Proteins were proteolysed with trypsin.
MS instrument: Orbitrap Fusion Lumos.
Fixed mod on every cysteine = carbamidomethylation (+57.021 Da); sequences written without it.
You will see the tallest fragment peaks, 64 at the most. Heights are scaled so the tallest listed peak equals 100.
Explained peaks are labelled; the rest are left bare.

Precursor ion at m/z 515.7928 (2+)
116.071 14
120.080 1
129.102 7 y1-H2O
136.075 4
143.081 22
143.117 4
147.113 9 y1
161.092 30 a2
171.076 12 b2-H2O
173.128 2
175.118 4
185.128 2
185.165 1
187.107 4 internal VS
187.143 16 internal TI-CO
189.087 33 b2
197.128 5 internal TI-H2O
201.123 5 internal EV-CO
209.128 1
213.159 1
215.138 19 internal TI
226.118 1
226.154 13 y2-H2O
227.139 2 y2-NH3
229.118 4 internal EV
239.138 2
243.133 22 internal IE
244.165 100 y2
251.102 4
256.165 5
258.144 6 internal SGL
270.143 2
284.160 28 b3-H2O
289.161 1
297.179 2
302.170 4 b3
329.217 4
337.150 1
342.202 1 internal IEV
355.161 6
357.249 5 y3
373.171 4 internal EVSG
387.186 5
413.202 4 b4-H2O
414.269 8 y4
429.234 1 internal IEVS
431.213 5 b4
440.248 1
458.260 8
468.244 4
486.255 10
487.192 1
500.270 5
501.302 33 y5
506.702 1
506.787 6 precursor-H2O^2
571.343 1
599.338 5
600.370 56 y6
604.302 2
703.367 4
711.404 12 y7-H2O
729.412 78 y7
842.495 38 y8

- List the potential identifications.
  STIEVSGLPK - 0.99

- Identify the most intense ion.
  The signal at m/z 244.165 corresponds to y2, namely the last 2 residues (PK), charge 1+.

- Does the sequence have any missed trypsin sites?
  None.